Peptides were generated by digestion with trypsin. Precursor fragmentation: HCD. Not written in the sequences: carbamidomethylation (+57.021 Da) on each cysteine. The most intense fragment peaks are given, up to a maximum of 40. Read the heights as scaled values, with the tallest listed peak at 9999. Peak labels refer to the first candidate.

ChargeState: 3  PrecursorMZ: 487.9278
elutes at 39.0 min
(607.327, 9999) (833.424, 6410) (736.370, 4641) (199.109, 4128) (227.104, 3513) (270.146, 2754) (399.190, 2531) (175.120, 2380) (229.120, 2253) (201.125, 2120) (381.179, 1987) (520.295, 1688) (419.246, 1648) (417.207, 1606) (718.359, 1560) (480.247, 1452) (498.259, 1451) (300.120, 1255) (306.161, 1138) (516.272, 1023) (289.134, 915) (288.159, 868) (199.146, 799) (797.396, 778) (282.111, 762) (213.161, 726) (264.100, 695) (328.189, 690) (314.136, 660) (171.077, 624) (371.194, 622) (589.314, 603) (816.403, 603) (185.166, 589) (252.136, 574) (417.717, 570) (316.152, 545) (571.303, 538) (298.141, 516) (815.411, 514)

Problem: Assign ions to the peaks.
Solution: 607.327 y5, 833.424 y7, 736.370 y6, 199.109 PE-28 internal, 227.104 PE internal, 399.190 b4-18, 175.120 y1, 229.120 b2, 201.125 a2, 520.295 y4, 419.246 y3, 718.359 y6-18, 498.259 b5-18, 306.161 y2, 516.272 b5, 289.134 y2-17, 288.159 a3, 213.161 VI internal, 314.136 PES internal, 589.314 y5-18, 816.403 y7-17, 185.166 VI-28 internal, 252.136 y4-17^2, 316.152 b3, 298.141 b3-18, 815.411 y7-18

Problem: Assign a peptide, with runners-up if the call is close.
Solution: VESTVIPESTIMR
Est. probability: 99%
Runners-up: -